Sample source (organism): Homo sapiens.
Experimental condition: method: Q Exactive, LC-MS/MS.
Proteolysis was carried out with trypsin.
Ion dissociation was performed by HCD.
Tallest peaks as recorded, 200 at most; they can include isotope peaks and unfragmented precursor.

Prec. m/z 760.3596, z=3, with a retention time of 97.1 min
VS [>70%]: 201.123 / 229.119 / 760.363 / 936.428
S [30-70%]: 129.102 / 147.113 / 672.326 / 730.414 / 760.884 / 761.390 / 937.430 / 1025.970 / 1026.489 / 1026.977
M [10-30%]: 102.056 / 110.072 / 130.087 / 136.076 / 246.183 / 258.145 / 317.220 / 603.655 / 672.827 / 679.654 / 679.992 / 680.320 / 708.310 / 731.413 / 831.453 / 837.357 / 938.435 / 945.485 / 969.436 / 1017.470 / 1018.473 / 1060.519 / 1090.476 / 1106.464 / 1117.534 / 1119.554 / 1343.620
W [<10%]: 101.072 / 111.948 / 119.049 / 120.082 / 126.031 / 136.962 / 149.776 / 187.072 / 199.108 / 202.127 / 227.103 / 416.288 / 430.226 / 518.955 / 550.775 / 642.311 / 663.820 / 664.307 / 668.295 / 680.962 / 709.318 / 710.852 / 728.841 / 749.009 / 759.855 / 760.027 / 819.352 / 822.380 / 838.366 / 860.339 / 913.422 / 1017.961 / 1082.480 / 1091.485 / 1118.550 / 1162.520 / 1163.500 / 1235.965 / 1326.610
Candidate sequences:
1. VELC[Carbamidomethyl]RYDPEGDNTGEQVAVK (0.99)
Modified residues: carbamidomethylation on C4; Error: +1.5 ppm; Bonds covered: 12 of 19; Protein: Tyrosine-protein kinase JAK1 (JAK1, P23458); Protein positions: 889-908; Taxon: Homo sapiens; Precursor neutral mass: 2278.057 Da
Assignments: 147.11 y1, 246.18 y2, 317.22 y3, 416.29 y4, 730.41 y7, 831.45 y8, 945.49 y9, 1060.52 y10, 1117.53 y11, 1343.62 y13, 672.33 y13²⁺, 969.44 y17²⁺, 1025.97 y18²⁺, 229.12 b2, 936.43 b7, 1162.52 b9, 129.10 y1-H2O, 130.09 y1-NH3, 550.78 y11-NH3²⁺, 1326.61 y13-NH3, 663.82 y13-NH3²⁺, 1017.47 y18-NH3²⁺, 201.12 a2, 760.36 precursor³⁺, 187.07 internal-EG, 199.11 internal-PE-CO, 227.10 internal-PE, 430.23 internal-LC[Carbamidomethyl]R, 101.07 imm. Q, 102.06 imm. E, 136.08 imm. Y, 202.13 a2+i, 672.83 y13²⁺+i, 731.41 y7+i, 937.43 b7+i, 938.44 b7+2i